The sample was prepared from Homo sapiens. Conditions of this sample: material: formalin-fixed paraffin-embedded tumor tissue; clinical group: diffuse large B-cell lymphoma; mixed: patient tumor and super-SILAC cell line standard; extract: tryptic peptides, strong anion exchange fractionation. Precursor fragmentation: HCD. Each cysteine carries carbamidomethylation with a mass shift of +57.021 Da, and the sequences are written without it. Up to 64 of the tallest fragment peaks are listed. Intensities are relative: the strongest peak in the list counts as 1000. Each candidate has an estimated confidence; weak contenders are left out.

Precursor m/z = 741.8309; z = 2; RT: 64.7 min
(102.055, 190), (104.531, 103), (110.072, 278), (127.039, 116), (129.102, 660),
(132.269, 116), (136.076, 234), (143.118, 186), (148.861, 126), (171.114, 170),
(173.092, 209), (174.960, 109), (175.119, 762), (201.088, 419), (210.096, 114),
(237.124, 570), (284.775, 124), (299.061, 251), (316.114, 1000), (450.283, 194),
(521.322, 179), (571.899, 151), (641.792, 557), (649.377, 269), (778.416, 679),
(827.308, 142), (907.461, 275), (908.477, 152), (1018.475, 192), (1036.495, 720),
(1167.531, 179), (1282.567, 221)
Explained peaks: 316.114 [b3+]; 175.119 [y1+]; 1036.495 [y8+]; 778.416 [y6+]; 641.792 [y10++]; 201.088 [b2+]; 907.461 [y7+]; 649.377 [y5+]; 1282.567 [y10+]; 173.092 [a2+]; 450.283 [y3+]; 1018.475 [y8-H2O+]; 102.055 [immonium E]; 1167.531 [y9+]; 521.322 [y4+]
Best hit: AEDMEEEQAFKR
Confidence: 99%
Monoisotopic mass: 1481.6457 Da
Precursor mass error: +1.1 ppm
Intensity explained: 63%
Backbone bonds with an ion: 9 of 11
Order not fixed by the main ion series: A1-E2, F10-K11